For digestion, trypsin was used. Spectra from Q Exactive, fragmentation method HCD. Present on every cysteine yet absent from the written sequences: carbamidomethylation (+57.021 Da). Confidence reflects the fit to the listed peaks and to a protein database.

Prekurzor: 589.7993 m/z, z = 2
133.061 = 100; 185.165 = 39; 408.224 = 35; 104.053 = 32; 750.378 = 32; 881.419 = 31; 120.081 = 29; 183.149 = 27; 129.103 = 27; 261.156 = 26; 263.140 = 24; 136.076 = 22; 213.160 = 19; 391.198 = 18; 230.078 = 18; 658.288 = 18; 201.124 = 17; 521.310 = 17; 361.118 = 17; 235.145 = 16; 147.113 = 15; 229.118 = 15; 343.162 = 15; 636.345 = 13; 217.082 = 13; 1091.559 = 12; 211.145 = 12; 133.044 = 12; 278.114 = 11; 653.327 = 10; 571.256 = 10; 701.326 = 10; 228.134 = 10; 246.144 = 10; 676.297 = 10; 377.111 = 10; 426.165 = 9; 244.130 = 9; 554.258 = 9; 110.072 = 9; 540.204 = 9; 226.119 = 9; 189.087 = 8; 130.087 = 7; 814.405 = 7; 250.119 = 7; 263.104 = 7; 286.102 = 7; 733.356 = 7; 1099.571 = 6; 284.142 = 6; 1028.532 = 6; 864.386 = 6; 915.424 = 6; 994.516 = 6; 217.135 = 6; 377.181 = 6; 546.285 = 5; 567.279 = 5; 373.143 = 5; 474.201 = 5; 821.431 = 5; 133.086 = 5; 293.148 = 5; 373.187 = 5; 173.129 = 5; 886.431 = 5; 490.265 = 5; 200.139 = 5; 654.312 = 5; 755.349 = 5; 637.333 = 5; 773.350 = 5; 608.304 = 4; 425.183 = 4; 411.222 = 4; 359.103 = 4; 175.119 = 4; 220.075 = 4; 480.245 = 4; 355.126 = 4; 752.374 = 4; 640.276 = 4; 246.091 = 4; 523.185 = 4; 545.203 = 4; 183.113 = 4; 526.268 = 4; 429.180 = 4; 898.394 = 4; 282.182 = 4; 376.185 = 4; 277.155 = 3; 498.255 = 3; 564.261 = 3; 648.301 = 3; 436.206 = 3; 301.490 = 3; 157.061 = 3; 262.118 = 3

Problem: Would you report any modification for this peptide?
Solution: No.

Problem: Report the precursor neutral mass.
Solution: 1177.584 Da. Working: subtract the proton mass 1.00728 from the m/z, then multiply by 2.

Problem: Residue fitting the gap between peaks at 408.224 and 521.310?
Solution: gap=113.086; residue=leucine or isoleucine (L/I); residue mass=113.084

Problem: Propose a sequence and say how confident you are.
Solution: SPLMNDIFNK
Conf.: 99%

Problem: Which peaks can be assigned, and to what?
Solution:
imm M: 104.05
imm F: 120.08
y1-H2O: 129.10
y1-NH3: 130.09
y1: 147.11
y2-NH3: 244.13
y2: 261.16
NDI internal: 343.16
MND internal: 361.12
DIF internal: 376.19
y3-NH3: 391.20
y3: 408.22
LMND internal: 474.20
y4: 521.31
y9^2+: 546.29
PLMND internal: 571.26
y5: 636.35
b6-H2O: 640.28
b6: 658.29
y6-NH3: 733.36
y6: 750.38
y7-NH3: 864.39
y7: 881.42
y8: 994.52
y9: 1091.56